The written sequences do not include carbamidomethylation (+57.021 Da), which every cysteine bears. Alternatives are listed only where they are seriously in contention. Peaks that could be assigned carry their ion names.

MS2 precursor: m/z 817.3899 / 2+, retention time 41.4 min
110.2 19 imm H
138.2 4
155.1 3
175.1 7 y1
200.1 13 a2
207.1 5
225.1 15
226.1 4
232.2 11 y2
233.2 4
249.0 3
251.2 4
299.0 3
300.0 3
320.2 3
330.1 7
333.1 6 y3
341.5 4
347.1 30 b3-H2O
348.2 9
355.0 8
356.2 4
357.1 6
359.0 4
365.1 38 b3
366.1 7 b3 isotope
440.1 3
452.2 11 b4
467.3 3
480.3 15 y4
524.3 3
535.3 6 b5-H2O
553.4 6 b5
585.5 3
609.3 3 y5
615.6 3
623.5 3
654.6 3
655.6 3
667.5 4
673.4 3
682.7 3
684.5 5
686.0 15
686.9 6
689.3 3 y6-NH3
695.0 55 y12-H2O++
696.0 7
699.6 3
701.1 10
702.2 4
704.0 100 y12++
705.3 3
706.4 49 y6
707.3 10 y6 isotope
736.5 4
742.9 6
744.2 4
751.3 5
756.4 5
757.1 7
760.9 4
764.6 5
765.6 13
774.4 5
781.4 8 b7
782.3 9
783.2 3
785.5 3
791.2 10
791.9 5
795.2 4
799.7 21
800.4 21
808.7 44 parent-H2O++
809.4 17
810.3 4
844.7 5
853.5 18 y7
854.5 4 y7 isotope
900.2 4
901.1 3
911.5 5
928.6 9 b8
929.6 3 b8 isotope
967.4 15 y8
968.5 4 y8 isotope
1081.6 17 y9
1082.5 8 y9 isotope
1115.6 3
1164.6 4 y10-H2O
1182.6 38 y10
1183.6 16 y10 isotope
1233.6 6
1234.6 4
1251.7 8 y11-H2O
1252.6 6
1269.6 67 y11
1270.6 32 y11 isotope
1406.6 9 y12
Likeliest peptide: NLHSTNNFPEFTGR (secure)
Modifications: none
Elemental formula: C71H104N22O23
Precursor mass error: +0.5 ppm
Matched intensity: 65%
Cleavages seen: 12 of 13
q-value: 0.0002
Residues whose order the peaks leave open: N1-L2

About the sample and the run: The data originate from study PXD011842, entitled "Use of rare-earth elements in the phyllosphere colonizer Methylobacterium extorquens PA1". The sample derives from Methylorubrum extorquens PA1. The sample: strain: PA1; material: bacterial cells. Peptides were produced with trypsin as the protease. Recorded with HCD fragmentation (instrument: Orbitrap Fusion). MS2 resolution: low (0.5 m/z tolerance).